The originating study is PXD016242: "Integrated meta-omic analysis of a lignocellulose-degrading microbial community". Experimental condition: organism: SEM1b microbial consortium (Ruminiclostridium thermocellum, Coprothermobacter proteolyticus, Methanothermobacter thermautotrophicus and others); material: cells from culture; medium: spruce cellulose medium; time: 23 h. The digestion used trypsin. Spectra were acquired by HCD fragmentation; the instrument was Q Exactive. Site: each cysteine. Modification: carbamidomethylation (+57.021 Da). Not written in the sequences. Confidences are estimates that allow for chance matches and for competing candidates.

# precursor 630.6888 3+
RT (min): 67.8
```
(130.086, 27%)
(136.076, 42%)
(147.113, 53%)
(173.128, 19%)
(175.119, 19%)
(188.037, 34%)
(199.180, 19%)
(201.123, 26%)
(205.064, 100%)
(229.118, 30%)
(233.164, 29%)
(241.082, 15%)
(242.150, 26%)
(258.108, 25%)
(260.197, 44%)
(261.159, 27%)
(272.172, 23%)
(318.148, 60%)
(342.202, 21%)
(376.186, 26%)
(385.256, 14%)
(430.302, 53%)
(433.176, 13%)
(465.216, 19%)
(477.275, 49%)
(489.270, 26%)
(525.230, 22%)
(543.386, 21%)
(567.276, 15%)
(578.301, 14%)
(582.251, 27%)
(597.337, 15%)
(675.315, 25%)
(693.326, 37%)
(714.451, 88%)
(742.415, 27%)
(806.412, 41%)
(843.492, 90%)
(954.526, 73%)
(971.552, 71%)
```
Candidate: GM[Oxidation]LFLDLIQEGNLGLIK (99%)
Modified residues: oxidation on M2 | Monoisotopic mass: 1889.0332 Da | Mass error: +6.0 ppm | Matched intensity: 80% | Cleavages seen: 13 of 16 | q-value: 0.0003 | Neutral mass: 1889.045 Da | Order not shown by the fragments: G1-M2, G11-N12, G14-L15
Fragment matches: 147.113 = y1+ +K; 260.197 = y2+ +I; 430.302 = y4+ +GL; 543.386 = y5+ +L; 714.451 = y7+ +GN; 843.492 = y8+ +E; 971.552 = y9+ +Q; 205.064 = b2+ +GM[Oxidation]; 318.148 = b3+ +L; 465.216 = b4+ +F; 578.301 = b5+ +L; 693.326 = b6+ +D; 806.412 = b7+ +L; 130.086 = y1-NH3+; 954.526 = y9-NH3+; 477.275 = y9-H2O++; 675.315 = b6-H2O+; 742.415 = b7-CH4SO+; 201.123 = int. LD-CO; 229.118 = int. LD; 233.164 = int. LF-CO; 242.150 = int. IQ; 258.108 = int. QE; 261.159 = int. LF; 342.202 = int. LDL; 376.186 = int. FLD; 489.270 = int. LFLD